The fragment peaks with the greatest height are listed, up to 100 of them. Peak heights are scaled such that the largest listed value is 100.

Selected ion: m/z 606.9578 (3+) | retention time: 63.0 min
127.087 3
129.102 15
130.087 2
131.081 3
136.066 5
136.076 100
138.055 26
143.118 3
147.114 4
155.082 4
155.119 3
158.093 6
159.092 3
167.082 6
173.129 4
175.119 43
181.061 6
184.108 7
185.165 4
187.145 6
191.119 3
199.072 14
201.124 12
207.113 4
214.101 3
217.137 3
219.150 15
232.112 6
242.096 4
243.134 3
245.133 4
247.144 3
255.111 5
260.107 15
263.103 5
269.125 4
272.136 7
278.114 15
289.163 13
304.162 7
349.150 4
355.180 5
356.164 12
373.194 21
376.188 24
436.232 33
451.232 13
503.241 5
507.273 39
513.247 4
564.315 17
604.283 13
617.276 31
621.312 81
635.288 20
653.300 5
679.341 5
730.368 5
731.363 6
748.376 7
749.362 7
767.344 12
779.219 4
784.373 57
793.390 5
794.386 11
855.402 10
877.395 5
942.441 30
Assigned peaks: 136.076 imm. Y, 158.093 y_1-NH3, 175.119 y_1, 217.137 internal ML-CO, 232.112 a_2, 242.096 b_2-H2O, 243.134 internal LE, 245.133 internal ML, 260.107 b_2, 263.103 internal FD, 272.136 y_2-NH3, 278.114 internal YN, 289.163 y_2, 349.150 internal AYN, 355.180 b_3-H2O, 356.164 b_3-NH3, 373.194 b_3, 376.188 internal LFD, 436.232 y_3, 503.241 b_4-NH3, 507.273 y_4, 604.283 y_5-NH3, 617.276 b_5-H2O, 621.312 y_5, 635.288 b_5, 730.368 b_6-H2O, 748.376 b_6, 767.344 y_6-NH3, 784.373 y_6, 855.402 y_7, 942.441 y_8
Best hit: QMLFDLESAYNAFNR (firm)
PTMs: none | Formula: C81H119N21O25S | Calculated monoisotopic mass: 1817.8407 Da | Matched intensity: 71% | Cleavages seen: 12 of 14 | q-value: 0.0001 | Protein: Vacuolar protein sorting-associated protein 28 homolog (Vps28, Q9D1C8) | Position in protein: 203-217 | Organism: Mus musculus

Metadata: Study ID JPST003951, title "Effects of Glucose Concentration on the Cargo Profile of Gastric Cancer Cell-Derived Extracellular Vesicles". Sample organism: Mus musculus. EVs isolated from conditioned media of GAN-KP cells; proteins analysed by LC-MS/MS on a Q Exactive and searched against SwissProt Mus musculus. The sample: strain: GAN-KP gastric cancer cells; material: extracellular vesicles from conditioned medium. Protease used: trypsin. Instrument used: Q Exactive.